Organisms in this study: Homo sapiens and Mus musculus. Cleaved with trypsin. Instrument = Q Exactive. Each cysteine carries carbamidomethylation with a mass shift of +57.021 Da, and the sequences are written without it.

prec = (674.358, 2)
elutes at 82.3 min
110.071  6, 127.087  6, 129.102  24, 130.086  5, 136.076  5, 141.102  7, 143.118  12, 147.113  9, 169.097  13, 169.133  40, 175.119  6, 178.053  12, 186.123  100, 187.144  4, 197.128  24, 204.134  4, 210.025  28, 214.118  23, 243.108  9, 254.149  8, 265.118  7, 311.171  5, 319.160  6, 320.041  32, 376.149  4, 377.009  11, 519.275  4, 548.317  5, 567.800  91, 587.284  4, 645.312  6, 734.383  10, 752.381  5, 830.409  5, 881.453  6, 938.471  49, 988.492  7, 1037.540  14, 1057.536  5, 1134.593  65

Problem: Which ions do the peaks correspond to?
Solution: 147.113 y1 | 548.317 y4 | 734.383 y6 | 881.453 y7 | 938.471 y8 | 1037.540 y9 | 519.275 y9(2+) | 1134.593 y10 | 567.800 y10(2+) | 214.118 b2 | 311.171 b3 | 129.102 y1-H2O | 130.086 y1-NH3 | 186.123 a2 | 169.133 int VP-CO | 197.128 int VP | 254.149 int PVG | 587.284 int PVGFGE

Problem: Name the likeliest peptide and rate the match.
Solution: NVPVGFGESWKK
ID confidence: 99%
Other contenders: nothing close